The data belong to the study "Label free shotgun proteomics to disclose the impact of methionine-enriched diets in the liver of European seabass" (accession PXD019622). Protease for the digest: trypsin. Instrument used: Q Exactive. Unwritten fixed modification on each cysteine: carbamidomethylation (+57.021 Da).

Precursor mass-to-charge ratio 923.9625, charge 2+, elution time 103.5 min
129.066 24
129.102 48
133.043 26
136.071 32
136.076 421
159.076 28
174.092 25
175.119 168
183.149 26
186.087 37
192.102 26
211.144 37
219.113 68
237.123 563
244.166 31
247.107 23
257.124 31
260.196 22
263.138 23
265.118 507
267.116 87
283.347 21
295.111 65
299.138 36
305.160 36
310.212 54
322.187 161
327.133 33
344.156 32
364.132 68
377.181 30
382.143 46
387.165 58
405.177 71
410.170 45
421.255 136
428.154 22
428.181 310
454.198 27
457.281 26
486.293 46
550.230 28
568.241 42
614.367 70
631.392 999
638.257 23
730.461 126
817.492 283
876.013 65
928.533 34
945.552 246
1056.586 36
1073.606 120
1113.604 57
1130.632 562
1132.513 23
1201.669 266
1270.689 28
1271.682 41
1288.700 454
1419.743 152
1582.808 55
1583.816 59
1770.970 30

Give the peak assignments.
y5 (631.39), a2 (237.12), y10 (1130.63), b2 (265.12), y12 (1288.70), Imm-Y (136.08), b3 (428.18), y7 (817.49), y11 (1201.67), y8 (945.55), y1 (175.12), y2 (322.19), y13 (1419.74), y3 (421.26), y6 (730.46), y9 (1073.61), internal-YM-CO (267.12), y5-NH3 (614.37), internal-YMS-H2O (364.13), internal-YM (295.11), y14+i (1583.82), y10-NH3 (1113.60), y14 (1582.81), internal-VPI (310.21), internal-YMS (382.14), b3-H2O (410.17), y12-NH3 (1271.68), internal-PI (211.14), internal-GQ (186.09), y9-NH3 (1056.59), internal-YY-CO (299.14), y2-NH3 (305.16), y8-NH3 (928.53), internal-YY (327.13), internal-QQS (344.16), internal-QQ (257.12), y12-H2O (1270.69), internal-SA (159.08), internal-PIVF (457.28), internal-PI-CO (183.15), internal-AG (129.07), b2-H2O (247.11)

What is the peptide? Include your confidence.
TYYMSAGQQSVPIVFR (confident)

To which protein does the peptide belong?
Pyruvate dehydrogenase E1 component subunit beta (pdhb, A0A8P4KJZ4), residues 131 to 146.

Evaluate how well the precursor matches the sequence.
The theoretical m/z is 923.9615, which gives an error of +1.1 ppm.

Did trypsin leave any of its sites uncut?
No.

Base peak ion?
The ion y5 accounts for m/z 631.392: the last 5 residues (PIVFR), charge 1+.